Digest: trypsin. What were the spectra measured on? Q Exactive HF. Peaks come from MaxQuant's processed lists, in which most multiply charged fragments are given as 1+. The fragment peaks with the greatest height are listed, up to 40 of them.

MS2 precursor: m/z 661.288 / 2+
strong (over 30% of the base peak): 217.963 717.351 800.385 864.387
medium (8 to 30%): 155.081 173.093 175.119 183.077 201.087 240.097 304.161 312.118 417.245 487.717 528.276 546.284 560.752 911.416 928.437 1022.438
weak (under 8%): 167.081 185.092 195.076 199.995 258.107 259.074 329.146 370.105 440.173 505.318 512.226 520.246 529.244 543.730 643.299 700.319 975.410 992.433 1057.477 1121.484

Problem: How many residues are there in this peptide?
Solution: The peptide has 11 residues.

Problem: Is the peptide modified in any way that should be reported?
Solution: Affirmative: oxidation on M5.

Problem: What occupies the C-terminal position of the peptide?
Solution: R, that is, arginine.

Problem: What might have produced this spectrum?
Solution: EAEQM[Oxidation]GNELER [very high, 99%]

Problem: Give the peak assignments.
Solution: a2 173.093; y1 175.119; b2-18 183.077; b2 201.087; int EQ-18 240.097; int EQ 258.107; y2 304.161; b3-18 312.118; int AEQ 329.146; y3 417.245; b4-18 440.173; y8-18^2 487.717; y4-18 528.276; y4 546.284; y5-17 643.299; y6-17 700.319; y6 717.351; y7-64 800.385; y7 864.387; y8-17 975.410; y9 1121.484

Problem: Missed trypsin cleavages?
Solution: No missed cleavages.